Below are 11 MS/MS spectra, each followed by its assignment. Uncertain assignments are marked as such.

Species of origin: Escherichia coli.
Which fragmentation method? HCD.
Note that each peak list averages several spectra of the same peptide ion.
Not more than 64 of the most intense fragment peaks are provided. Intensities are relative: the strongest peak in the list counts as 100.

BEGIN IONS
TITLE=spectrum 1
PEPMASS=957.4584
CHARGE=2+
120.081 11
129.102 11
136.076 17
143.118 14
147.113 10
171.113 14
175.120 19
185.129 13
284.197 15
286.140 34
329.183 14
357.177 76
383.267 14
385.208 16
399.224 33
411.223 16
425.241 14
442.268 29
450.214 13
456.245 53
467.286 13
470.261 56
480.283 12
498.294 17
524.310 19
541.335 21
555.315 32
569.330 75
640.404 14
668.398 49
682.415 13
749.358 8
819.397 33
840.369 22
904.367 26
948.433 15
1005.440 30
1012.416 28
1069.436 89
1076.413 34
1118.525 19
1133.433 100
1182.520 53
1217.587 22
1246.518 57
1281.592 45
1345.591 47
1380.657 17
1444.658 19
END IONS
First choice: GIDALVVIGGDGSYM[Oxidation]GAM[Oxidation]R
Confidence: confident, 99%
Mods: oxidation on M15 and oxidation on M18
Organism: Escherichia coli
Order not fixed by the main ion series: G1-I2, G10-D11, G12-M15, G16-M18
Annotation: 136.08 -> imm. Y | 143.12 -> a(2) | 171.11 -> b(2) | 175.12 -> y(1) | 185.13 -> internal-AL | 284.20 -> internal-ALV | 286.14 -> b(3) | 329.18 -> a(4) | 357.18 -> b(4) | 383.27 -> internal-ALVV | 399.22 -> internal-DALV | 442.27 -> a(5) | 450.21 -> y(4) | 470.26 -> b(5) | 541.34 -> a(6) | 569.33 -> b(6) | 640.40 -> a(7) | 668.40 -> b(7) | 840.37 -> y(8)-CH4SO | 904.37 -> y(8) | 1012.42 -> y(10)-CH4SO | 1069.44 -> y(11)-CH4SO | 1076.41 -> y(10) | 1133.43 -> y(11) | 1182.52 -> y(12)-CH4SO | 1246.52 -> y(12) | 1281.59 -> y(13)-CH4SO | 1345.59 -> y(13) | 1380.66 -> y(14)-CH4SO | 1444.66 -> y(14)

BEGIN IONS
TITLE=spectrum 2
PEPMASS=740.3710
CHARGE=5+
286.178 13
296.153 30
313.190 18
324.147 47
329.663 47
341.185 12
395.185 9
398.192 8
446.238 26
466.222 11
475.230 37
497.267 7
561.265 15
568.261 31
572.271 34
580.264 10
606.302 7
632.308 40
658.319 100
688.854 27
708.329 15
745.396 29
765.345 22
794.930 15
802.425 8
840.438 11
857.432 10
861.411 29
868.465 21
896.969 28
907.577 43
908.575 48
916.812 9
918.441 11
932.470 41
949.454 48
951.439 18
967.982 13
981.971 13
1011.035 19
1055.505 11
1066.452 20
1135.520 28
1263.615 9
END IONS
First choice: HWAANQGWDLNKDGQIQFVLLKGEPGHPDAEAR
Confidence: confident, 99%
Mods: none
Organism: Escherichia coli
Order not fixed by the main ion series: H1-W2, W8-D9, K12-Q17, G23-E24, P25-G26, A30-R33
Annotation: 296.15 -> a(2) | 324.15 -> b(2) | 329.66 -> y(6)(2+) | 395.19 -> b(3) | 398.19 -> y(7)(2+) | 446.24 -> y(4) | 466.22 -> b(4) | 475.23 -> y(9)(2+) | 497.27 -> y(14)(3+) | 561.27 -> y(5) | 568.26 -> y(11)(2+) | 580.26 -> b(5) | 632.31 -> y(12)(2+) | 658.32 -> y(6) | 688.85 -> y(13)(2+) | 708.33 -> b(6) | 745.40 -> y(14)(2+) | 765.35 -> b(7) | 794.93 -> y(15)(2+) | 802.43 -> y(22)(3+) | 840.44 -> y(23)(3+) | 868.47 -> y(16)(2+) | 949.45 -> y(9) | 981.97 -> b(17)(2+) | 1055.51 -> b(18)(2+) | 1066.45 -> b(9) | 1135.52 -> y(11) | 1263.62 -> y(12)

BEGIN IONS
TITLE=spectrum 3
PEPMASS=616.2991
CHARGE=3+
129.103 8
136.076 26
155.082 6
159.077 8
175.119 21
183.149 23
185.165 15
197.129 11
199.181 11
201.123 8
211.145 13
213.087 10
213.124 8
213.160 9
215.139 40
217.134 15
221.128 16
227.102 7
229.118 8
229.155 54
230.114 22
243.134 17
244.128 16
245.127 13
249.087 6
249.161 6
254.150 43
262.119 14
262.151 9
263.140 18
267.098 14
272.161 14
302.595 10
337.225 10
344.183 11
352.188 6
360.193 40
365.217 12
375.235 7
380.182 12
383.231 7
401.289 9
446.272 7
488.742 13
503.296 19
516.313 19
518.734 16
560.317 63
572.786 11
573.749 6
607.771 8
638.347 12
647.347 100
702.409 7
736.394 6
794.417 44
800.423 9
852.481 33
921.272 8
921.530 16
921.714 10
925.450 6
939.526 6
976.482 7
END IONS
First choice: GTIIEM[Oxidation]FNMFSGGALSR
Confidence: leaning, 80%
Other contenders: GTIIEMFNM[Oxidation]FSGGALSR (doubtful, 15%)
Organism: Escherichia coli
Annotation under the best match: 159.08 -> b(2) | 175.12 -> y(1) | 245.13 -> y(2)-NH3 | 254.15 -> b(3)-H2O | 262.15 -> y(2) | 272.16 -> b(3) | 375.24 -> y(3) | 446.27 -> y(4) | 503.30 -> y(5) | 560.32 -> y(6) | 647.35 -> y(7) | 794.42 -> y(8) | 925.45 -> y(9)

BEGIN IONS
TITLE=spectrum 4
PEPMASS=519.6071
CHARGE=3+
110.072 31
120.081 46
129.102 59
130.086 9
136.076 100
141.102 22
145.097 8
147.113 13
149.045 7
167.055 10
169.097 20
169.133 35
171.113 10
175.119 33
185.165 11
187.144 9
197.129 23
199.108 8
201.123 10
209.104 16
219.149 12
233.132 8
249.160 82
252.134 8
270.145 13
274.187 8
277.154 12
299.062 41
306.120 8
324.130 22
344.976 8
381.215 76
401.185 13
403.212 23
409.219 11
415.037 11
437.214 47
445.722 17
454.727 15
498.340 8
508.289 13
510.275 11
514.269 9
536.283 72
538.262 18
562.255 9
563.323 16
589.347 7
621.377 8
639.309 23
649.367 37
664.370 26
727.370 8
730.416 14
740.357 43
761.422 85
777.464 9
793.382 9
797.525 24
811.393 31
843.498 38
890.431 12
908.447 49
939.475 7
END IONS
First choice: HADIVLPATTSFER
Confidence: confident, 99%
Mods: none
Organism: Escherichia coli
Order not fixed by the main ion series: H1-A2, S11-E13
Annotation: 110.07 -> imm. H | 120.08 -> imm. F | 175.12 -> y(1) | 209.10 -> b(2) | 252.13 -> internal-PAT-H2O | 270.15 -> internal-PAT | 306.12 -> b(3)-H2O | 324.13 -> b(3) | 409.22 -> a(4) | 437.21 -> b(4) | 445.72 -> y(8)-H2O(2+) | 454.73 -> y(8)(2+) | 508.29 -> a(5) | 510.28 -> b(10)(2+) | 536.28 -> b(5) | 538.26 -> y(4) | 621.38 -> a(6) | 639.31 -> y(5) | 649.37 -> b(6) | 740.36 -> y(6) | 793.38 -> y(7)-H2O | 811.39 -> y(7) | 890.43 -> y(8)-H2O | 908.45 -> y(8)

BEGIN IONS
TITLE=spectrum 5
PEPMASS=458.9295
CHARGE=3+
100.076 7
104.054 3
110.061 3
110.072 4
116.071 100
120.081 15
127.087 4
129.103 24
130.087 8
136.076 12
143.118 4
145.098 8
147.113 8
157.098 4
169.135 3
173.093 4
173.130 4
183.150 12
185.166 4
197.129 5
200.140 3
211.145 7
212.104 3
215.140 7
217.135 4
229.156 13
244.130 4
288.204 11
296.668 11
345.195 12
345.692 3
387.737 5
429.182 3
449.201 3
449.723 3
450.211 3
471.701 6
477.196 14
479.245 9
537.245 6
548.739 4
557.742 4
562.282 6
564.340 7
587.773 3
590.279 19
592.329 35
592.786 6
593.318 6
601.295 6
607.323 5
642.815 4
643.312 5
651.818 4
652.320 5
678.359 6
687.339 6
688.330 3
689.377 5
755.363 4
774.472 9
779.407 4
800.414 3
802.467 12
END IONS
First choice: GVLVNITAGFDLR
Confidence: fairly confident, 90%
Mods: none
Organism: Escherichia coli
Order not fixed by the main ion series: G1-V2, L3-I6, G9-D11, L12-R13
Annotation: 120.08 -> imm. F | 129.10 -> a(2) | 157.10 -> b(2) | 288.20 -> y(2) | 607.32 -> y(5) | 678.36 -> y(6) | 779.41 -> y(7)

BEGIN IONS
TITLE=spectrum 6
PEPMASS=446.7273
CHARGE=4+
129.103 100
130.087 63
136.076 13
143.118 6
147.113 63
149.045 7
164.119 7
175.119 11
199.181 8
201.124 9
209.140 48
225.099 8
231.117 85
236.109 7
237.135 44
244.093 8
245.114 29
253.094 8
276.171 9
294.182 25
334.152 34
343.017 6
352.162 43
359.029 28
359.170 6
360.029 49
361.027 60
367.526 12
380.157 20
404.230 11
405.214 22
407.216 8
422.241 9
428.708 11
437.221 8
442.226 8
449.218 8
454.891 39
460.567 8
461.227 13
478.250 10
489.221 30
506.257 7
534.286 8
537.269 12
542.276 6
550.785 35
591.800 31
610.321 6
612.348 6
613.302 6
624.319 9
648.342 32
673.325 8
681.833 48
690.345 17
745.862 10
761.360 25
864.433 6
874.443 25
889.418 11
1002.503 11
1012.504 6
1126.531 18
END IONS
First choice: HVDHLDRLNFDQFK
Confidence: confident, 99%
Mods: none
Organism: Escherichia coli
Order not fixed by the main ion series: H1-V2, L8-N9
Annotation: 129.10 -> y(1)-H2O | 130.09 -> y(1)-NH3 | 147.11 -> y(1) | 209.14 -> a(2) | 225.10 -> internal-DH-CO | 236.11 -> b(4)-H2O(2+) | 237.14 -> b(2) | 244.09 -> internal-DQ | 245.11 -> b(4)(2+) | 253.09 -> internal-DH | 276.17 -> y(2)-H2O | 294.18 -> y(2) | 334.15 -> b(3)-H2O | 352.16 -> b(3) | 359.17 -> b(6)(2+) | 367.53 -> b(9)(3+) | 404.23 -> y(3)-H2O | 405.21 -> y(3)-NH3 | 422.24 -> y(3) | 428.71 -> b(7)-NH3(2+) | 437.22 -> b(7)(2+) | 442.23 -> p-H2O(4+) | 454.89 -> b(11)(3+) | 461.23 -> a(4) | 478.25 -> y(11)(3+) | 489.22 -> b(4) | 534.29 -> y(8)(2+) | 537.27 -> y(4) | 542.28 -> b(9)-NH3(2+) | 550.79 -> b(9)(2+) | 591.80 -> y(9)(2+) | 624.32 -> b(10)(2+) | 648.34 -> y(10)(2+) | 673.33 -> b(11)-NH3(2+) | 681.83 -> b(11)(2+) | 745.86 -> b(12)(2+)

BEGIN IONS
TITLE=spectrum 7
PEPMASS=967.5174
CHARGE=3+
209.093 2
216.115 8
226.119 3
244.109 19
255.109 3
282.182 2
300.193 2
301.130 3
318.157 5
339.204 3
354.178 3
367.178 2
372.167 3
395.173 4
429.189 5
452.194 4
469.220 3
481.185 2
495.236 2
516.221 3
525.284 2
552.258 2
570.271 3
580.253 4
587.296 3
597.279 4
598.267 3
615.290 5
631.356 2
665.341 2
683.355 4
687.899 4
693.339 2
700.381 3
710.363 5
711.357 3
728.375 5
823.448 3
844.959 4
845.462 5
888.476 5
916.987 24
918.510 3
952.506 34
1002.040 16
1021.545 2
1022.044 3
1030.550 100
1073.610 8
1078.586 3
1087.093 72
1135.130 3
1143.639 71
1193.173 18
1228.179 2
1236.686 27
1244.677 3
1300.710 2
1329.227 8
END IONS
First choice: GWGQSVIIGVAGSGQEISTRPFQLVTGR
Confidence: confident, 99%
Mods: none
Order not fixed by the main ion series: G1-W2, G14-E16, S18-R28
Annotation: 216.12 -> a(2) | 244.11 -> b(2) | 282.18 -> internal-SVI-H2O | 300.19 -> internal-SVI | 301.13 -> b(3) | 372.17 -> internal-WGQ | 429.19 -> b(4) | 516.22 -> b(5) | 587.30 -> a(6) | 597.28 -> b(6)-H2O | 598.27 -> b(6)-NH3 | 615.29 -> b(6) | 631.36 -> y(11)(2+) | 687.90 -> y(12)(2+) | 700.38 -> a(7) | 710.36 -> b(7)-H2O | 711.36 -> b(7)-H2O+i | 728.38 -> b(7) | 823.45 -> b(8)-H2O | 844.96 -> y(15)(2+) | 845.46 -> y(15)(2+)+i | 888.48 -> y(16)(2+) | 916.99 -> y(17)(2+) | 952.51 -> y(18)(2+) | 1002.04 -> y(19)(2+) | 1021.55 -> y(20)-H2O(2+) | 1022.04 -> y(20)-NH3(2+) | 1030.55 -> y(20)(2+) | 1078.59 -> y(21)-NH3(2+) | 1087.09 -> y(21)(2+) | 1135.13 -> y(22)-NH3(2+) | 1143.64 -> y(22)(2+) | 1193.17 -> y(23)(2+) | 1228.18 -> y(24)-NH3(2+) | 1236.69 -> y(24)(2+) | 1244.68 -> y(11)-NH3 | 1300.71 -> y(25)(2+) | 1329.23 -> y(26)(2+)

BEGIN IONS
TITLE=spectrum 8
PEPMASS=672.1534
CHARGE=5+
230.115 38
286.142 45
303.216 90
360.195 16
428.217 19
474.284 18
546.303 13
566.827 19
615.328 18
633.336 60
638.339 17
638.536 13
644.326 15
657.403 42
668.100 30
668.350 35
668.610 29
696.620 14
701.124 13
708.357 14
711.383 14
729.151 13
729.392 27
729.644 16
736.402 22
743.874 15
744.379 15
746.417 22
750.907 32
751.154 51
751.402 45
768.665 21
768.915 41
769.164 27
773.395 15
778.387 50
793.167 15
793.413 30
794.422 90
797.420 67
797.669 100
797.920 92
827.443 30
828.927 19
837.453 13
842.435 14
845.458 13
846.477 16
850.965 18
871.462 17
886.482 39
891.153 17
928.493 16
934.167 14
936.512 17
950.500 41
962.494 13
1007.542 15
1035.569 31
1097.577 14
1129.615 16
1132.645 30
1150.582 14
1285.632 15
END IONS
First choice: GLDASIEHDIVHGLQALPSRIEQMLSQDKR
Confidence: confident, 99%
Mods: none
Organism: Escherichia coli
Order not fixed by the main ion series: G1-D3, A4-I6, D9-V11, G13-Q15, P18-Q23, Q27-D28, K29-R30
Annotation: 286.14 -> b(3) | 303.22 -> y(2) | 546.30 -> y(4) | 615.33 -> y(5)-H2O | 633.34 -> y(5) | 644.33 -> b(12)(2+) | 711.38 -> internal-PSRIEQ | 736.40 -> y(19)(3+) | 746.42 -> y(6) | 793.41 -> b(15)(2+) | 794.42 -> y(13)(2+) | 827.44 -> b(23)(3+) | 828.93 -> b(16)(2+) | 845.46 -> y(22)(3+) | 850.97 -> y(14)(2+) | 886.48 -> y(15)(2+) | 891.15 -> y(23)(3+) | 934.17 -> y(24)(3+) | 1035.57 -> y(18)(2+) | 1150.58 -> b(11)

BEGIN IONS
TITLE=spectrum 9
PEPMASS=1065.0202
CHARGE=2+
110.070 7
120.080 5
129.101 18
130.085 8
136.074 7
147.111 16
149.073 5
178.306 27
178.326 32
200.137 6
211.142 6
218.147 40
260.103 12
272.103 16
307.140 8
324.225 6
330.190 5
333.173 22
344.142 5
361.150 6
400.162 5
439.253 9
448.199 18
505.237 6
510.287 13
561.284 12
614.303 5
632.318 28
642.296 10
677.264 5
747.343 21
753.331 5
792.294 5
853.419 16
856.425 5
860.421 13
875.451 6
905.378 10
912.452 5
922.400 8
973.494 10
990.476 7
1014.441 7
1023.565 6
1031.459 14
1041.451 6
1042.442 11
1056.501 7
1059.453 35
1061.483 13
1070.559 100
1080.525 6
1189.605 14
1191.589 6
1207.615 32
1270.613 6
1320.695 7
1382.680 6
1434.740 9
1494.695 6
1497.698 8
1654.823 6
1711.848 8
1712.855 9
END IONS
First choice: GTMQGGYNIHPLIDALDDAK
Confidence: confident, 99%
Mods: none
Organism: Escherichia coli
Order not fixed by the main ion series: G1-Q4, G6-Y7, P11-L12
Annotation: 110.07 -> imm. H | 129.10 -> y(1)-H2O | 130.09 -> y(1)-NH3 | 136.07 -> imm. Y | 147.11 -> y(1) | 200.14 -> y(2)-H2O | 211.14 -> internal-PL | 218.15 -> y(2) | 260.10 -> internal-MQ | 272.10 -> b(3)-H2O | 324.23 -> internal-PLI | 333.17 -> y(3) | 344.14 -> internal-LDD | 361.15 -> internal-TMQ | 400.16 -> b(4)-H2O | 439.25 -> internal-PLID | 448.20 -> y(4) | 510.29 -> internal-PLIDA | 561.28 -> y(5) | 614.30 -> y(6)-H2O | 632.32 -> y(6) | 677.26 -> b(7)-H2O | 747.34 -> y(7) | 792.29 -> b(8)-NH3 | 856.43 -> y(16)(2+) | 860.42 -> y(8) | 905.38 -> b(9)-NH3 | 922.40 -> b(9) | 1031.46 -> a(10) | 1041.45 -> b(10)-H2O | 1056.50 -> p-NH3(2+) | 1059.45 -> b(10) | 1070.56 -> y(10) | 1189.61 -> y(11)-H2O | 1207.62 -> y(11) | 1320.70 -> y(12) | 1382.68 -> b(13) | 1434.74 -> y(13) | 1497.70 -> b(14) | 1654.82 -> y(15) | 1711.85 -> y(16) | 1712.86 -> y(16)+i

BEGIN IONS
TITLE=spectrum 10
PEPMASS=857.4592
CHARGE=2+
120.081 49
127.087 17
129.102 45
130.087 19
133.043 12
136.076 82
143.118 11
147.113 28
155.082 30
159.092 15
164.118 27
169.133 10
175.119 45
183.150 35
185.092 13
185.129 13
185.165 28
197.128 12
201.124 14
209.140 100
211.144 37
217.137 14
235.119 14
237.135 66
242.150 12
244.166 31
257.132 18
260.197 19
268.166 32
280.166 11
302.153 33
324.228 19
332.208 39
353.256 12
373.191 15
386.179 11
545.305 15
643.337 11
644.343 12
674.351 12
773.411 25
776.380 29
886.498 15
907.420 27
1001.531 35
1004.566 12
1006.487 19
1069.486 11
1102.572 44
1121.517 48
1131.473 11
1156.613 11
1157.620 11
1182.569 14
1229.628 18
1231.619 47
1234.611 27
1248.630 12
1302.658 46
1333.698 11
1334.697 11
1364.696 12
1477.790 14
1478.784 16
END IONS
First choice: HVLGYLQDFLFHPK
Confidence: fairly confident, 90%
Mods: none
Organism: Escherichia coli
Order not fixed by the main ion series: H1-V2, G4-F11
Annotation: 120.08 -> imm. F | 129.10 -> y(1)-H2O | 130.09 -> y(1)-NH3 | 136.08 -> imm. Y | 147.11 -> y(1) | 209.14 -> a(2) | 237.14 -> b(2) | 244.17 -> y(2) | 332.21 -> b(3)-H2O | 1333.70 -> b(11) | 1334.70 -> b(11)+i | 1364.70 -> y(11) | 1477.79 -> y(12) | 1478.78 -> y(12)+i
Looks chimeric with: LVGPLIDVMGSAGEDLK, charge 2, m/z 857.46; its peaks: 260.20 -> y(2) | 776.38 -> y(8) | 907.42 -> y(9) | 1006.49 -> y(10) | 1121.52 -> y(11) | 1234.61 -> y(12)

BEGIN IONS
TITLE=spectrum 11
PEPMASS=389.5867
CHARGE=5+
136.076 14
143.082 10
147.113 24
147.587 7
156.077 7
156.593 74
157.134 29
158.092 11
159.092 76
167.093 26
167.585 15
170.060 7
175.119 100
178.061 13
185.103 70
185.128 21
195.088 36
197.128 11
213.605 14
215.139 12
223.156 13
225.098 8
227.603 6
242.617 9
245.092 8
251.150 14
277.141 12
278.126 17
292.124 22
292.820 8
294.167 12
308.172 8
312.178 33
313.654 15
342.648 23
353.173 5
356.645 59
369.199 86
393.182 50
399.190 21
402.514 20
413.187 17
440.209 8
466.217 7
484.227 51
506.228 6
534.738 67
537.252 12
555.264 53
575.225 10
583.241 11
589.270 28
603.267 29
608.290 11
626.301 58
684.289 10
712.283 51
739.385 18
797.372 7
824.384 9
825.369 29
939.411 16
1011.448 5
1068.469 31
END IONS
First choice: HRC[Carbamidomethyl]EEIWGHLAADGHR
Confidence: confident, 99%
Mods: carbamidomethylation on C3
Organism: Escherichia coli
Order not fixed by the main ion series: H1-R2
Annotation: 143.08 -> internal-AA | 147.59 -> b(2)(2+) | 156.59 -> y(2)(2+) | 157.13 -> internal-LA-CO | 158.09 -> y(1)-NH3 | 159.09 -> imm. W | 175.12 -> y(1) | 185.10 -> y(3)(2+) | 185.13 -> internal-LA | 195.09 -> b(4)(3+) | 223.16 -> internal-HL-CO | 227.60 -> b(3)(2+) | 242.62 -> y(4)(2+) | 251.15 -> internal-HL | 277.14 -> b(2)-NH3 | 292.12 -> b(4)(2+) | 292.82 -> y(8)(3+) | 294.17 -> b(2) | 308.17 -> internal-GHL | 312.18 -> y(2) | 313.65 -> y(6)(2+) | 356.65 -> b(5)(2+) | 369.20 -> y(3) | 402.51 -> b(9)(3+) | 413.19 -> b(6)(2+) | 440.21 -> b(10)(3+) | 466.22 -> y(4)-H2O | 484.23 -> y(4) | 506.23 -> b(7)(2+) | 534.74 -> b(8)(2+) | 537.25 -> y(5)-H2O | 555.26 -> y(5) | 575.23 -> internal-RC[Carbamidomethyl]EE | 583.24 -> b(4) | 603.27 -> b(9)(2+) | 608.29 -> y(6)-H2O | 626.30 -> y(6) | 684.29 -> a(5) | 712.28 -> b(5) | 739.39 -> y(7) | 797.37 -> a(6) | 825.37 -> b(6) | 1011.45 -> b(7) | 1068.47 -> b(8)